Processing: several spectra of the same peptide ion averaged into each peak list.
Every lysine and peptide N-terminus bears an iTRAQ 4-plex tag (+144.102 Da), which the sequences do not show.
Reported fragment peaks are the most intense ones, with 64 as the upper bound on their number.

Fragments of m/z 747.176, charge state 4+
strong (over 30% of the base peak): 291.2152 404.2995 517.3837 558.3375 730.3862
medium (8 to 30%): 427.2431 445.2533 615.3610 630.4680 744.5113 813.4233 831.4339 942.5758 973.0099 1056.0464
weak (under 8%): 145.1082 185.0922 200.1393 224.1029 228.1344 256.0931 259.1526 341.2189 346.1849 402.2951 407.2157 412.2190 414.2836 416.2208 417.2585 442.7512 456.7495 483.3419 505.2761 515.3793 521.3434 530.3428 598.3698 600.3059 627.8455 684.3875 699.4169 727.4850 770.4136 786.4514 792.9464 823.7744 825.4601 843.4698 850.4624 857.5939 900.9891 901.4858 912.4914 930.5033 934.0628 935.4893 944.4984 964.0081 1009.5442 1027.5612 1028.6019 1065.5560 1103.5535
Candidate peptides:
1. NSVIGDTVGDPLKDTSGPSLNILIK (near certain)
Theoretical neutral mass: 2984.6759 Da; Matched intensity: 87%; Cleavages seen: 20 of 24
Peak labels:
145.1082 → tag ion
185.0922 → int. PS
200.1393 → int. LN-CO
228.1344 → int. LN
259.1526 → b1+
291.2152 → y1+
341.2189 → int. LNI
346.1849 → b2+
404.2995 → y2+
412.2190 → int. PSLN
417.2585 → a3+
427.2431 → b3-H2O+
445.2533 → b3+
483.3419 → int. PLK
517.3837 → y3+
521.3434 → y8++
530.3428 → a4+
558.3375 → b4+
598.3698 → int. DPLK
615.3610 → b5+
630.4680 → y4+
699.4169 → int. PLKDT
727.4850 → y5-NH3+
730.3862 → b6+
744.5113 → y5+
786.4514 → int. PLKDTS
792.9464 → b13++
813.4233 → b7-H2O+
831.4339 → b7+
850.4624 → b14++
857.5939 → y6+
900.9891 → b15++
901.4858 → b15++ iso1
912.4914 → b8-H2O+
930.5033 → b8+
934.0628 → y15-NH3++
935.4893 → b16-H2O++
942.5758 → y15++
944.4984 → b16++
964.0081 → b17-H2O++
973.0099 → b17++
1028.6019 → y17++
1056.0464 → b19-H2O++

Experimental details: The origin of the sample is Plasmodium falciparum. Fragmentation by HCD.